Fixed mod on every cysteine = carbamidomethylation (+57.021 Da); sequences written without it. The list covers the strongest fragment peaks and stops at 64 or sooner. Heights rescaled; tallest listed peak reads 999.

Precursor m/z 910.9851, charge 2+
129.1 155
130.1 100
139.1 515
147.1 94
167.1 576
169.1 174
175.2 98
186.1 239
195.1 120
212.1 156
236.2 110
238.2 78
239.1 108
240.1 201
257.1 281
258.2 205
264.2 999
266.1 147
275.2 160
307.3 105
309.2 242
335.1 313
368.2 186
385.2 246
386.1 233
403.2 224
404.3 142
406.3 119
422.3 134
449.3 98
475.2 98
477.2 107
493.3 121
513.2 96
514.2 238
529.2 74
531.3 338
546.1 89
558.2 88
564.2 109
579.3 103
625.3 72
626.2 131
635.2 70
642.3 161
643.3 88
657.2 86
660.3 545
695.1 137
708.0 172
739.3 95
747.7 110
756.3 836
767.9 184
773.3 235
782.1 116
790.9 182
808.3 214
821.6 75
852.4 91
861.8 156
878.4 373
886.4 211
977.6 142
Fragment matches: 175.2 y1, 579.3 y4, 821.6 y6, 878.4 y7, 977.6 y8, 767.9 y14²⁺, 186.1 b2
Leading candidate: GQTPGGAQFVGLELYKR
ID confidence: 90%
Alternative assignments: none
PTMs: none
Calculated mass: 1819.9581 Da
Precursor mass error: -1.3 ppm
Bond coverage: 7 of 16
Observed mass: 1819.956 Da
Residues the ladder does not order: G1-Q2, P4-F9, L12-E13, L14-K16

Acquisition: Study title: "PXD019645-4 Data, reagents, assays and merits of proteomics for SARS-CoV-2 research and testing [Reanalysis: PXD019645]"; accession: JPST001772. Spectral libraries for DIA and PRM assays of viral proteins were also generated. Enzymatic digestion was performed using trypsin. Mass spectrometer used: Orbitrap Fusion Lumos. Fragment tolerance: 0.5 m/z.